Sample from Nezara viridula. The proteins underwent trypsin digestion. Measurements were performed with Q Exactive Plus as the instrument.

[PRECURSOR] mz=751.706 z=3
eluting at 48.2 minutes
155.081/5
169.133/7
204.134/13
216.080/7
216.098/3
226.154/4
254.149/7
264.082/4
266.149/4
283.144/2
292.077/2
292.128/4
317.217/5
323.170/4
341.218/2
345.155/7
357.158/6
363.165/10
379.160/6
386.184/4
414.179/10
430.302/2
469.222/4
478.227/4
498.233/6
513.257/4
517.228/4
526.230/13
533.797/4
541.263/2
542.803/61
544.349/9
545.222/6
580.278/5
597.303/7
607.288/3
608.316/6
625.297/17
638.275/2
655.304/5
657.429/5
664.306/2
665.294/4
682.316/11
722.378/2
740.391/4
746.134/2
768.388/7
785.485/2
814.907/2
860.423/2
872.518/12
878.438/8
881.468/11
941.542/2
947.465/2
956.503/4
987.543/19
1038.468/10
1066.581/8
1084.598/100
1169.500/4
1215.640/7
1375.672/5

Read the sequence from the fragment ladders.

The precursor at m/z 751.706, charge 3+, has a neutral mass of 2252.096 Da.

y series | from C-terminus | start H2O + H+ (19.018):
y2 204.134: +185.116 = perhaps G + K (order unknown)
y3 317.217: +113.083 = L/I
y4 430.302: +113.085 = L/I
y5 544.349: +114.047 = N
y6 657.429: +113.080 = L/I
y7 785.485: +128.056 = Q
y8 872.518: +87.033 = S
y9 987.543: +115.025 = tentatively D
y10 1084.598: +97.055 = P
y11 1215.640: +131.042 = M
y12 1375.672: +160.032 = C(+57.02)
Step from the final y ion to the whole peptide (MH+): 877.43 = a stretch that the mass alone does not identify

The b series is read from the N-terminus and starts from a proton (1.007):
b ion 363.165: +362.158 = a stretch that the mass alone does not identify
b ion 526.230: +163.065 = Y
b ion 625.297: +99.067 = V
b ion 682.316: +57.019 = G
b ion 878.438: +196.122 = perhaps P + V (order unknown)
b ion 1038.468: +160.030 = C(+57.02)
b ion 1169.500: +131.032 = M

These singly charged ions give only part of the sequence: (362.158 Da)YVG(196.122 Da)C(cam)MP(115.025 Da)SQLNLL(185.116 Da). Any L could be I.

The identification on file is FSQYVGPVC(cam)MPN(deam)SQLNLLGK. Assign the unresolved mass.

- FSQ: calculated 362.159, observed 362.158
- PV: calculated 196.121, observed 196.122
- N(deam): calculated 115.027, observed 115.025
- GK: calculated 185.116, observed 185.116
Total: 2252.097 Da calculated, 2252.096 Da from the precursor.

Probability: 0.99
Matched peaks: 204.134 y2 | 317.217 y3 | 430.302 y4 | 544.349 y5 | 657.429 y6 | 785.485 y7 | 872.518 y8 | 987.543 y9 | 1084.598 y10 | 542.803 y10++ | 1215.640 y11 | 608.316 y11++ | 1375.672 y12 | 814.907 y15++ | 363.165 b3 | 526.230 b4 | 625.297 b5 | 682.316 b6 | 878.438 b8 | 1038.468 b9 | 1169.500 b10 | 1066.581 y10-H2O | 533.797 y10-H2O++ | 345.155 b3-H2O | 607.288 b5-H2O | 664.306 b6-H2O | 665.294 b6-NH3 | 860.423 b8-H2O | 498.233 a4 | 597.303 a5 | 155.081 internal GP | 216.098 internal SQ | 254.149 internal VGP | 264.082 internal C(cam)M-CO | 292.077 internal C(cam)M | 292.128 internal QY | 341.218 internal LNL | 357.158 internal PVC(cam) | 379.160 internal SQY | 414.179 internal GPVC(cam) | 478.227 internal SQYV | 541.263 internal PN(deam)SQL | 655.304 internal PN(deam)SQLN